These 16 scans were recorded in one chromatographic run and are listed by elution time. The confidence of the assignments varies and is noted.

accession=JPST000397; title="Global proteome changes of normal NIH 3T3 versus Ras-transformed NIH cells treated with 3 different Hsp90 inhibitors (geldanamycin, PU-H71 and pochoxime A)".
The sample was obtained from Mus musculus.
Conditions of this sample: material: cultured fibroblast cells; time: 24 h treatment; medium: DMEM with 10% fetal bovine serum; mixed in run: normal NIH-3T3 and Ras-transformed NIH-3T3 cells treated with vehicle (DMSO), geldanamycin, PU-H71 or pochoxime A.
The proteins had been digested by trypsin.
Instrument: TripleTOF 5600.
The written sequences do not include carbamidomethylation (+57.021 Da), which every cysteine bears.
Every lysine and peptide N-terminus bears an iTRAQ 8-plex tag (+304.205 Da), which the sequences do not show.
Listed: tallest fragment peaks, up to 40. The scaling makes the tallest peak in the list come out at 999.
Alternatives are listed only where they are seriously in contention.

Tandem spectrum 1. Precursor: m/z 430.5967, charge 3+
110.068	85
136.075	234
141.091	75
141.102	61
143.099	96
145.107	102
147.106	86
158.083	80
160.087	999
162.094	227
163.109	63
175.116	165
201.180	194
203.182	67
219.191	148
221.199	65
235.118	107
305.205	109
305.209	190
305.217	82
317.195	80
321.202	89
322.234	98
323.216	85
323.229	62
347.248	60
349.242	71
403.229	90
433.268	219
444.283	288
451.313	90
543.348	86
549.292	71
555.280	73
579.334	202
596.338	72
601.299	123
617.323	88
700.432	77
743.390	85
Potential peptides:
1. RVLVDVER, good, 90%
Elemental formula: C49[13C]7H100N17[15N]O16; Mass error: -6.7 ppm; Protein: U1 small nuclear ribonucleoprotein 70 kDa (Snrnp70, Q62376); Precursor neutral mass: 1288.768 Da
Annotation:
110.068	85 n/a
136.075	234 n/a
141.091	75 n/a
141.102	61 n/a
143.099	96 n/a
145.107	102 n/a
147.106	86 n/a
158.083	80 n/a
160.087	999 n/a
162.094	227 n/a
163.109	63 n/a
175.116	165 y1
201.180	194 n/a
203.182	67 n/a
219.191	148 n/a
221.199	65 n/a
235.118	107 n/a
305.205	109 n/a
305.209	190 n/a
305.217	82 n/a
317.195	80 n/a
321.202	89 n/a
322.234	98 n/a
323.216	85 n/a
323.229	62 n/a
347.248	60 n/a
349.242	71 n/a
403.229	90 y3
433.268	219 n/a
444.283	288 b5 2+
451.313	90 n/a
543.348	86 b2-NH3
549.292	71 n/a
555.280	73 n/a
579.334	202 n/a
596.338	72 n/a
601.299	123 n/a
617.323	88 y5
700.432	77 n/a
743.390	85 n/a

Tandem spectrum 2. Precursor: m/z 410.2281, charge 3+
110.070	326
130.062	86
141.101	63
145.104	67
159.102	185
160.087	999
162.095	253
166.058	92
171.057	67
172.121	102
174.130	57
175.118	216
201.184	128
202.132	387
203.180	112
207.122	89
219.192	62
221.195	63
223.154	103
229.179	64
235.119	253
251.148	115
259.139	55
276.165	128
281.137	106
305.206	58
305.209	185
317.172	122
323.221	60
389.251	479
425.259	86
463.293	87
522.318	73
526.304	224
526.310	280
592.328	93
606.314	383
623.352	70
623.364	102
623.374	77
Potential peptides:
1. WDPHLTR, firm, 99%
Elemental formula: C49[13C]7H85N16[15N]O14; Mass error: -3.4 ppm; Protein: Mannosyl-oligosaccharide glucosidase (Mogs, Q80UM7); Precursor neutral mass: 1227.662 Da
Annotation:
110.070	326 imm(H)
130.062	86 n/a
141.101	63 n/a
145.104	67 n/a
159.102	185 n/a
160.087	999 n/a
162.095	253 n/a
166.058	92 n/a
171.057	67 n/a
172.121	102 n/a
174.130	57 n/a
175.118	216 y1
201.184	128 n/a
202.132	387 n/a
203.180	112 n/a
207.122	89 n/a
219.192	62 n/a
221.195	63 n/a
223.154	103 n/a
229.179	64 n/a
235.119	253 n/a
251.148	115 n/a
259.139	55 y2-NH3
276.165	128 y2
281.137	106 n/a
305.206	58 n/a
305.209	185 n/a
317.172	122 n/a
323.221	60 n/a
389.251	479 y3
425.259	86 n/a
463.293	87 a1
522.318	73 n/a
526.304	224 n/a
526.310	280 y4
592.328	93 n/a
606.314	383 b2
623.352	70 n/a
623.364	102 y5
623.374	77 n/a

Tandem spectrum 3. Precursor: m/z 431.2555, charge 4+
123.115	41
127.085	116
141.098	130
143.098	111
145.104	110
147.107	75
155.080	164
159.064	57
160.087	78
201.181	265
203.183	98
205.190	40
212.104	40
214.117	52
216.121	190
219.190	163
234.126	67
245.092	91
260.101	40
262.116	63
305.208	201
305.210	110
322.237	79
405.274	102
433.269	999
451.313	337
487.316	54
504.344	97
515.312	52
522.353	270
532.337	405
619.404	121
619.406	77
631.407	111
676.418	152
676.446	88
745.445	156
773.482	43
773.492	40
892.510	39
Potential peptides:
1. QVVNFGPGPAK, firm, 99%
Elemental formula: C65[13C]14H128N20[15N]2O20; Mass error: -9.1 ppm; Protein: Phosphoserine aminotransferase (Psat1, Q99K85); Precursor neutral mass: 1720.993 Da
Annotation:
123.115	41 n/a
127.085	116 internal-GP-CO
141.098	130 n/a
143.098	111 n/a
145.104	110 n/a
147.107	75 n/a
155.080	164 internal-GP
159.064	57 n/a
160.087	78 n/a
201.181	265 n/a
203.183	98 n/a
205.190	40 n/a
212.104	40 internal-GPG
214.117	52 internal-VN
216.121	190 n/a
219.190	163 n/a
234.126	67 n/a
245.092	91 n/a
260.101	40 n/a
262.116	63 internal-NF
305.208	201 n/a
305.210	110 whole tag
322.237	79 n/a
405.274	102 a1
433.269	999 b1
451.313	337 y1
487.316	54 n/a
504.344	97 a2
515.312	52 b2-NH3
522.353	270 y2
532.337	405 b2
619.404	121 n/a
619.406	77 y3
631.407	111 b3
676.418	152 y4
676.446	88 n/a
745.445	156 b4
773.482	43 y5
773.492	40 n/a
892.510	39 b5

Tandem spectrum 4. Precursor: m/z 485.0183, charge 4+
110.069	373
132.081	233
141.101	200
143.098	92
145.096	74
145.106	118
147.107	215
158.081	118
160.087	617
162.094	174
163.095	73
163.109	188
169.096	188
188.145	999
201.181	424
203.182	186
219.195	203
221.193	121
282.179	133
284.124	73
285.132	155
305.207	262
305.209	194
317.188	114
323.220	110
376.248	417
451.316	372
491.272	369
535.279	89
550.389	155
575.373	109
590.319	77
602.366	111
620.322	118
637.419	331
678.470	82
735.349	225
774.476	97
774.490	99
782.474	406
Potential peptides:
1. ADEDPALFHSVK, firm, 99%
Elemental formula: C73[13C]14H137N21[15N]2O26; Mass error: -3.8 ppm; Protein: Phosphatidylinositol transfer protein beta isoform (Pitpnb, P53811); Precursor neutral mass: 1936.044 Da
Annotation:
110.069	373 imm(H)
132.081	233 n/a
141.101	200 n/a
143.098	92 n/a
145.096	74 n/a
145.106	118 n/a
147.107	215 n/a
158.081	118 n/a
160.087	617 n/a
162.094	174 n/a
163.095	73 n/a
163.109	188 n/a
169.096	188 n/a
188.145	999 n/a
201.181	424 n/a
203.182	186 n/a
219.195	203 n/a
221.193	121 n/a
282.179	133 internal-PAL
284.124	73 internal-DPA
285.132	155 n/a
305.207	262 n/a
305.209	194 n/a
317.188	114 n/a
323.220	110 n/a
376.248	417 b1
451.316	372 y1
491.272	369 b2
535.279	89 n/a
550.389	155 y2
575.373	109 n/a
590.319	77 n/a
602.366	111 n/a
620.322	118 b3
637.419	331 y3
678.470	82 n/a
735.349	225 b4
774.476	97 y4
774.490	99 n/a
782.474	406 n/a

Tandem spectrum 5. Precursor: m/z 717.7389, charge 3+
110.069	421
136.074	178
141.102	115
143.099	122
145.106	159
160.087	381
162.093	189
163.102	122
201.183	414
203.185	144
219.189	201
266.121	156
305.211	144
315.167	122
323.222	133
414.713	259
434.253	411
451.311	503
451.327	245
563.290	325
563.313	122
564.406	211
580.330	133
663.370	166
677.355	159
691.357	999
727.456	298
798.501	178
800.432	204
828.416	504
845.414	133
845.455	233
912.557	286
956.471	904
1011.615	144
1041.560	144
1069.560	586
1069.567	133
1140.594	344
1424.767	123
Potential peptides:
1. EEQHQLAVNAYLK, firm, 99%
Elemental formula: C82[13C]14H155N25[15N]2O28; Mass error: +0.2 ppm; Protein: Eukaryotic translation initiation factor 3 subunit A (Eif3a, P23116); Precursor neutral mass: 2150.195 Da
Annotation:
110.069	421 imm(H)
136.074	178 imm(Y)
141.102	115 n/a
143.099	122 n/a
145.106	159 n/a
160.087	381 n/a
162.093	189 n/a
163.102	122 n/a
201.183	414 n/a
203.185	144 n/a
219.189	201 n/a
266.121	156 n/a
305.211	144 whole tag
315.167	122 n/a
323.222	133 n/a
414.713	259 b4 2+
434.253	411 b1
451.311	503 y1
451.327	245 n/a
563.290	325 b2
563.313	122 n/a
564.406	211 y2
580.330	133 n/a
663.370	166 a3
677.355	159 b9 2+
691.357	999 b3
727.456	298 y3
798.501	178 y4
800.432	204 n/a
828.416	504 b4
845.414	133 n/a
845.455	233 n/a
912.557	286 y5
956.471	904 b5
1011.615	144 y6
1041.560	144 a6
1069.560	586 b6
1069.567	133 n/a
1140.594	344 b7
1424.767	123 b10

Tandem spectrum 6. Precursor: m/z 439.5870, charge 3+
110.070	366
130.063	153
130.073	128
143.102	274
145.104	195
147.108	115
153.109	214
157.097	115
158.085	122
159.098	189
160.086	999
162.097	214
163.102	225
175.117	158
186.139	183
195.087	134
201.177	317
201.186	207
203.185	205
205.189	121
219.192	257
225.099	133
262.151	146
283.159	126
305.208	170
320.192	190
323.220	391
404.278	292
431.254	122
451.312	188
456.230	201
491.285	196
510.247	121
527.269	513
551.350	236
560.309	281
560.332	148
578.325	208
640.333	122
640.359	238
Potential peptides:
1. WSVLAGHSR, good, 90%
Elemental formula: C52[13C]7H93N18[15N]O15; Mass error: +6.7 ppm; Protein: Talin-1 (Tln1, P26039); Precursor neutral mass: 1315.739 Da
Annotation:
110.070	366 imm(H)
130.063	153 n/a
130.073	128 n/a
143.102	274 n/a
145.104	195 n/a
147.108	115 n/a
153.109	214 n/a
157.097	115 n/a
158.085	122 n/a
159.098	189 n/a
160.086	999 n/a
162.097	214 n/a
163.102	225 n/a
175.117	158 y1
186.139	183 n/a
195.087	134 n/a
201.177	317 n/a
201.186	207 n/a
203.185	205 n/a
205.189	121 n/a
219.192	257 n/a
225.099	133 n/a
262.151	146 y2
283.159	126 n/a
305.208	170 n/a
320.192	190 n/a
323.220	391 n/a
404.278	292 n/a
431.254	122 n/a
451.312	188 n/a
456.230	201 y4
491.285	196 b1
510.247	121 y5-NH3
527.269	513 y5
551.350	236 n/a
560.309	281 b2-H2O
560.332	148 n/a
578.325	208 b2
640.333	122 n/a
640.359	238 y6

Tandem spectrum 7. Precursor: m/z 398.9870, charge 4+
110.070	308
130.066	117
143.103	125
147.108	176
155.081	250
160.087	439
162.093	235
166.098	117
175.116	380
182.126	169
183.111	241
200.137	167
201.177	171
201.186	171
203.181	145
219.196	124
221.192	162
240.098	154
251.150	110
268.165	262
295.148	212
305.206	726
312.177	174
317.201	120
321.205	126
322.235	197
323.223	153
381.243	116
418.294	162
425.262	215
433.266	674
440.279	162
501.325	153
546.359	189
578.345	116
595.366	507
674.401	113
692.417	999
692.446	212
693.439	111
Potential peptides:
1. QLQQVPGLLHR, good, 90%
Elemental formula: C64[13C]7H121N22[15N]O18; Mass error: -17.3 ppm; Protein: Tubulin--tyrosine ligase-like protein 12 (Ttll12, Q3UDE2); Precursor neutral mass: 1591.919 Da
Annotation:
110.070	308 imm(H)
130.066	117 n/a
143.103	125 n/a
147.108	176 n/a
155.081	250 internal-PG
160.087	439 n/a
162.093	235 n/a
166.098	117 n/a
175.116	380 y1
182.126	169 n/a
183.111	241 n/a
200.137	167 n/a
201.177	171 n/a
201.186	171 n/a
203.181	145 n/a
219.196	124 n/a
221.192	162 n/a
240.098	154 n/a
251.150	110 internal-LH
268.165	262 internal-PGL
295.148	212 y2-NH3
305.206	726 n/a
312.177	174 y2
317.201	120 n/a
321.205	126 n/a
322.235	197 n/a
323.223	153 n/a
381.243	116 n/a
418.294	162 n/a
425.262	215 y3
433.266	674 b1
440.279	162 n/a
501.325	153 n/a
546.359	189 b2
578.345	116 y5-NH3
595.366	507 y5
674.401	113 b3
692.417	999 y6
692.446	212 n/a
693.439	111 n/a

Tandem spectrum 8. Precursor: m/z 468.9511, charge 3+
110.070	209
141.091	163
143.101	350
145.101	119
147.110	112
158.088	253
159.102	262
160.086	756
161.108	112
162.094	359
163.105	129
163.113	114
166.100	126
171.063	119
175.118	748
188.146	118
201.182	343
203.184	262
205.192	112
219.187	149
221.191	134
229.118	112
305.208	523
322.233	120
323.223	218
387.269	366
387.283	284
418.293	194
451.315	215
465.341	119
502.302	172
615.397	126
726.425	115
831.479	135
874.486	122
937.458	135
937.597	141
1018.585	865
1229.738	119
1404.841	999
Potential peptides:
1. LRSELDIVR, firm, 98%
Elemental formula: C54[13C]7H109N18[15N]O18; Mass error: -6.3 ppm; Protein: TOM1-like protein 2 (Tom1l2, Q5SRX1); Precursor neutral mass: 1403.831 Da
Annotation:
110.070	209 n/a
141.091	163 n/a
143.101	350 n/a
145.101	119 n/a
147.110	112 n/a
158.088	253 y1-NH3
159.102	262 n/a
160.086	756 n/a
161.108	112 n/a
162.094	359 n/a
163.105	129 n/a
163.113	114 n/a
166.100	126 n/a
171.063	119 n/a
175.118	748 y1
188.146	118 n/a
201.182	343 n/a
203.184	262 n/a
205.192	112 n/a
219.187	149 n/a
221.191	134 n/a
229.118	112 n/a
305.208	523 whole tag
322.233	120 n/a
323.223	218 n/a
387.269	366 y3
387.283	284 n/a
418.293	194 b1
451.315	215 n/a
465.341	119 n/a
502.302	172 y4
615.397	126 n/a
726.425	115 y6-H2O
831.479	135 n/a
874.486	122 n/a
937.458	135 n/a
937.597	141 n/a
1018.585	865 b6
1229.738	119 n/a
1404.841	999 prec

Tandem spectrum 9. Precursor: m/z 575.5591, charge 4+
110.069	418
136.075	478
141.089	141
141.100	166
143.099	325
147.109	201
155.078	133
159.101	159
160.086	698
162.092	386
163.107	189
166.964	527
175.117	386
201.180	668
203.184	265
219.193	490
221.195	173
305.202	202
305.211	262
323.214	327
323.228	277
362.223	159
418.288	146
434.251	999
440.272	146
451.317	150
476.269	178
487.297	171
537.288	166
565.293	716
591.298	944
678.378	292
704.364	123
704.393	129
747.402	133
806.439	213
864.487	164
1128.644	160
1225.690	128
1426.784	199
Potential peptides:
1. EMLQAQMDKEAQIR, good, 90%
Elemental formula: C83[13C]14H167N27[15N]2O30S2; Mass error: -9.2 ppm; Protein: Stalled ribosome sensor GCN1 (Gcn1, E9PVA8); Precursor neutral mass: 2298.207 Da
Annotation:
110.069	418 n/a
136.075	478 n/a
141.089	141 n/a
141.100	166 n/a
143.099	325 n/a
147.109	201 n/a
155.078	133 n/a
159.101	159 n/a
160.086	698 n/a
162.092	386 n/a
163.107	189 n/a
166.964	527 n/a
175.117	386 y1
201.180	668 n/a
203.184	265 n/a
219.193	490 n/a
221.195	173 n/a
305.202	202 n/a
305.211	262 whole tag
323.214	327 n/a
323.228	277 n/a
362.223	159 n/a
418.288	146 n/a
434.251	999 b1
440.272	146 n/a
451.317	150 n/a
476.269	178 n/a
487.297	171 y4
537.288	166 n/a
565.293	716 b2
591.298	944 n/a
678.378	292 b3
704.364	123 n/a
704.393	129 n/a
747.402	133 y10 2+
806.439	213 b4
864.487	164 n/a
1128.644	160 n/a
1225.690	128 n/a
1426.784	199 n/a

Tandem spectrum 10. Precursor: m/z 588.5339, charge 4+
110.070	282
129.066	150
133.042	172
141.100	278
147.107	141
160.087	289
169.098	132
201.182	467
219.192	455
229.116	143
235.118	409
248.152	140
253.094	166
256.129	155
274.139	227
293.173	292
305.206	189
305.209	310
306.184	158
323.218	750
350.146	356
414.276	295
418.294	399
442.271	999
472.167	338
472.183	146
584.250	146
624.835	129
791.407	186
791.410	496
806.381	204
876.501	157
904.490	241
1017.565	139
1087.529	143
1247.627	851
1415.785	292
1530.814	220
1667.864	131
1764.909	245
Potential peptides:
1. HPHDIIDDINSGAVECPAS, good, 90%
Elemental formula: C92[13C]7H155N28[15N]O35S; Mass error: -4.3 ppm; Protein: Large ribosomal subunit protein uL11 (Rpl12, P35979); Precursor neutral mass: 2350.106 Da
Annotation:
110.070	282 imm(H)
129.066	150 n/a
133.042	172 imm(C(cam))
141.100	278 n/a
147.107	141 n/a
160.087	289 n/a
169.098	132 n/a
201.182	467 n/a
219.192	455 n/a
229.116	143 n/a
235.118	409 n/a
248.152	140 n/a
253.094	166 n/a
256.129	155 y3-H2O
274.139	227 y3
293.173	292 n/a
305.206	189 n/a
305.209	310 whole tag
306.184	158 n/a
323.218	750 n/a
350.146	356 internal-PHD
414.276	295 a1
418.294	399 n/a
442.271	999 b1
472.167	338 n/a
472.183	146 n/a
584.250	146 n/a
624.835	129 n/a
791.407	186 n/a
791.410	496 b4
806.381	204 n/a
876.501	157 a5
904.490	241 b5
1017.565	139 b6
1087.529	143 n/a
1247.627	851 b8
1415.785	292 n/a
1530.814	220 n/a
1667.864	131 n/a
1764.909	245 n/a

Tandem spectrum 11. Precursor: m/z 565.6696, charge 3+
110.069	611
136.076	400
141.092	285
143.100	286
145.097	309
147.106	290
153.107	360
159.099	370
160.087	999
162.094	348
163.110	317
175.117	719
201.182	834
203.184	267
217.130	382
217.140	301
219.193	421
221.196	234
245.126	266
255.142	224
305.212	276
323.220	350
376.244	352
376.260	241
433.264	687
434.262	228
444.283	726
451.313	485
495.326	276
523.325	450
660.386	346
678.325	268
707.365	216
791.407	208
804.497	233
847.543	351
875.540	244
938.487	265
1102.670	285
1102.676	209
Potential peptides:
1. RPFVAINYAAIR, fair, 70%
Precursor neutral mass: 1693.987 Da
Annotation:
110.069	611 n/a
136.076	400 imm(Y)
141.092	285 n/a
143.100	286 n/a
145.097	309 n/a
147.106	290 n/a
153.107	360 n/a
159.099	370 n/a
160.087	999 n/a
162.094	348 n/a
163.110	317 n/a
175.117	719 y1
201.182	834 n/a
203.184	267 n/a
217.130	382 n/a
217.140	301 n/a
219.193	421 n/a
221.196	234 n/a
245.126	266 n/a
255.142	224 n/a
305.212	276 whole tag
323.220	350 n/a
376.244	352 n/a
376.260	241 n/a
433.264	687 n/a
434.262	228 n/a
444.283	726 n/a
451.313	485 n/a
495.326	276 n/a
523.325	450 n/a
660.386	346 b9-NH3 2+
678.325	268 n/a
707.365	216 n/a
791.407	208 n/a
804.497	233 b4
847.543	351 a5
875.540	244 b5
938.487	265 n/a
1102.670	285 b7
1102.676	209 n/a

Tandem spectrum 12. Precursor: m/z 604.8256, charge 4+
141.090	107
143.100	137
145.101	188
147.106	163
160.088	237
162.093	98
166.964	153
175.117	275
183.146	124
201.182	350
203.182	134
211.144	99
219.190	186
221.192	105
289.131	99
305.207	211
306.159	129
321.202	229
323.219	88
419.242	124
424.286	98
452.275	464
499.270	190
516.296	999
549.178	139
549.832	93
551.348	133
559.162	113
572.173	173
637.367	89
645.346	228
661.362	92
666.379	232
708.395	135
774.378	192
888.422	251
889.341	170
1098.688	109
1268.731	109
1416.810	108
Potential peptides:
1. FVDKSTELNEEPLMR, firm, 99%
Elemental formula: C92[13C]14H174N26[15N]2O33S; Mass error: -8.1 ppm; Protein: Collagen alpha-3(VI) chain (Col6a3, E9PWQ3); Precursor neutral mass: 2415.273 Da
Annotation:
141.090	107 n/a
143.100	137 n/a
145.101	188 n/a
147.106	163 n/a
160.088	237 n/a
162.093	98 n/a
166.964	153 n/a
175.117	275 y1
183.146	124 n/a
201.182	350 n/a
203.182	134 n/a
211.144	99 internal-PL
219.190	186 n/a
221.192	105 n/a
289.131	99 y2-NH3
305.207	211 n/a
306.159	129 y2
321.202	229 n/a
323.219	88 n/a
419.242	124 y3
424.286	98 a1
452.275	464 b1
499.270	190 y4-NH3
516.296	999 y4
549.178	139 n/a
549.832	93 b4 2+
551.348	133 b2
559.162	113 n/a
572.173	173 n/a
637.367	89 n/a
645.346	228 y5
661.362	92 n/a
666.379	232 b3
708.395	135 b7 2+
774.378	192 y6
888.422	251 y7
889.341	170 n/a
1098.688	109 b4
1268.731	109 b6-H2O
1416.810	108 n/a

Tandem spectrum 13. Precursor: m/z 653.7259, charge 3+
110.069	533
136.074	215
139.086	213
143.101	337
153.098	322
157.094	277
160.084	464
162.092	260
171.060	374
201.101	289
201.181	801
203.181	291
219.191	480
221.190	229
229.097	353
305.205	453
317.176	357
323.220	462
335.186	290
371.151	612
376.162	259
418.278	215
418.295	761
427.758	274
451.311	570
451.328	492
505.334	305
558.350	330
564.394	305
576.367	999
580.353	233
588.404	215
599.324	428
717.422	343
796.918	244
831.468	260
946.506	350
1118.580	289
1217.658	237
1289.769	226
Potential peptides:
1. LLGHEVEDVVIK, firm, 99%
Elemental formula: C75[13C]14H151N21[15N]2O25; Mass error: -5.3 ppm; Protein: Regulator of nonsense transcripts 1 (Upf1, Q9EPU0); Precursor neutral mass: 1958.156 Da
Annotation:
110.069	533 imm(H)
136.074	215 n/a
139.086	213 n/a
143.101	337 n/a
153.098	322 n/a
157.094	277 n/a
160.084	464 n/a
162.092	260 n/a
171.060	374 n/a
201.101	289 n/a
201.181	801 n/a
203.181	291 n/a
219.191	480 n/a
221.190	229 n/a
229.097	353 n/a
305.205	453 n/a
317.176	357 n/a
323.220	462 n/a
335.186	290 n/a
371.151	612 n/a
376.162	259 n/a
418.278	215 n/a
418.295	761 b1
427.758	274 b5 2+
451.311	570 y1
451.328	492 n/a
505.334	305 n/a
558.350	330 n/a
564.394	305 y2
576.367	999 n/a
580.353	233 n/a
588.404	215 b3
599.324	428 b8 2+
717.422	343 n/a
796.918	244 n/a
831.468	260 n/a
946.506	350 n/a
1118.580	289 n/a
1217.658	237 n/a
1289.769	226 n/a

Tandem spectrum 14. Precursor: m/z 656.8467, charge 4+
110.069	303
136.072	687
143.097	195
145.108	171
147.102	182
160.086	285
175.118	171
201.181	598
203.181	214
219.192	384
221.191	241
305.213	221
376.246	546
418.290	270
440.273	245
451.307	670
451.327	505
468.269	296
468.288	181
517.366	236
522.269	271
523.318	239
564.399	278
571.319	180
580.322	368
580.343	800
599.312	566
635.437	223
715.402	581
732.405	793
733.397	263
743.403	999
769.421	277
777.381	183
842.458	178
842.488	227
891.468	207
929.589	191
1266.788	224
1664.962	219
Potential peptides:
1. AFGYVCGGEGQHQFFAIK, good, 90%
Elemental formula: C107[13C]14H178N30[15N]2O31S; Mass error: +4.2 ppm; Protein: Disabled homolog 2 (Dab2, P98078); Precursor neutral mass: 2623.358 Da
Annotation:
110.069	303 imm(H)
136.072	687 n/a
143.097	195 n/a
145.108	171 n/a
147.102	182 n/a
160.086	285 n/a
175.118	171 n/a
201.181	598 n/a
203.181	214 n/a
219.192	384 n/a
221.191	241 n/a
305.213	221 whole tag
376.246	546 b1
418.290	270 n/a
440.273	245 n/a
451.307	670 n/a
451.327	505 y1
468.269	296 n/a
468.288	181 n/a
517.366	236 n/a
522.269	271 n/a
523.318	239 b2
564.399	278 y2
571.319	180 n/a
580.322	368 n/a
580.343	800 b3
599.312	566 n/a
635.437	223 y3
715.402	581 n/a
732.405	793 n/a
733.397	263 n/a
743.403	999 b4
769.421	277 n/a
777.381	183 n/a
842.458	178 b5
842.488	227 n/a
891.468	207 n/a
929.589	191 y5
1266.788	224 n/a
1664.962	219 n/a

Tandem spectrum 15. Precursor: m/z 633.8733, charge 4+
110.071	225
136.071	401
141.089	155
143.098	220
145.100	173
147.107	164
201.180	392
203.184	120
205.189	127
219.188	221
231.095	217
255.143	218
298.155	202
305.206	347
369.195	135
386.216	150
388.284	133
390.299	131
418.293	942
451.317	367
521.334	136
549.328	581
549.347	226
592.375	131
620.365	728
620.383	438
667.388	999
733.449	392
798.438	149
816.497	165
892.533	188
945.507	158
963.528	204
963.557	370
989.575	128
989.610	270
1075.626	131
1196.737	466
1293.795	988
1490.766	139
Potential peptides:
1. LMAITEYIPPKPAINPR, firm, 99%
Elemental formula: C103[13C]14H194N28[15N]2O29S; Mass error: -4.7 ppm; Protein: Large ribosomal subunit protein uL10m (Mrpl10, Q3TBW2); Precursor neutral mass: 2531.464 Da
Annotation:
110.071	225 n/a
136.071	401 n/a
141.089	155 n/a
143.098	220 n/a
145.100	173 n/a
147.107	164 n/a
201.180	392 n/a
203.184	120 n/a
205.189	127 n/a
219.188	221 n/a
231.095	217 internal-TE
255.143	218 y2-NH3
298.155	202 n/a
305.206	347 n/a
369.195	135 y3-NH3
386.216	150 y3
388.284	133 n/a
390.299	131 a1
418.293	942 b1
451.317	367 n/a
521.334	136 a2
549.328	581 b2
549.347	226 n/a
592.375	131 a3
620.365	728 n/a
620.383	438 b3
667.388	999 y6
733.449	392 b4
798.438	149 n/a
816.497	165 b5-H2O
892.533	188 n/a
945.507	158 n/a
963.528	204 n/a
963.557	370 b6
989.575	128 n/a
989.610	270 n/a
1075.626	131 n/a
1196.737	466 y8
1293.795	988 y9
1490.766	139 n/a

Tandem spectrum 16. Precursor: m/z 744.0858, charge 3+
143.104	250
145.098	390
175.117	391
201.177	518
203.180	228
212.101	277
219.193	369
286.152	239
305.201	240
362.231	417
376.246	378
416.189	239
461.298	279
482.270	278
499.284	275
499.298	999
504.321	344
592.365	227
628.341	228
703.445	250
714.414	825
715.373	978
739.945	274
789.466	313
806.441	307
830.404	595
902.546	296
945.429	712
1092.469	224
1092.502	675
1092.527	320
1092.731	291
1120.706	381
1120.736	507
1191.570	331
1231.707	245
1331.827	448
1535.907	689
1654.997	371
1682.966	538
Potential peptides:
1. AMEGIFMKPSELLR, good, 90%
Elemental formula: C86[13C]14H168N24[15N]2O26S2; Mass error: -5.3 ppm; Protein: Stromal cell-derived factor 2 (Sdf2, Q9DCT5); Precursor neutral mass: 2229.236 Da
Annotation:
143.104	250 n/a
145.098	390 n/a
175.117	391 y1
201.177	518 n/a
203.180	228 n/a
212.101	277 n/a
219.193	369 n/a
286.152	239 n/a
305.201	240 n/a
362.231	417 n/a
376.246	378 b1
416.189	239 n/a
461.298	279 n/a
482.270	278 n/a
499.284	275 n/a
499.298	999 n/a
504.321	344 n/a
592.365	227 n/a
628.341	228 n/a
703.445	250 n/a
714.414	825 y6
715.373	978 n/a
739.945	274 n/a
789.466	313 y11-NH3 2+
806.441	307 b5
830.404	595 n/a
902.546	296 n/a
945.429	712 n/a
1092.469	224 n/a
1092.502	675 n/a
1092.527	320 n/a
1092.731	291 n/a
1120.706	381 n/a
1120.736	507 n/a
1191.570	331 n/a
1231.707	245 n/a
1331.827	448 n/a
1535.907	689 n/a
1654.997	371 n/a
1682.966	538 n/a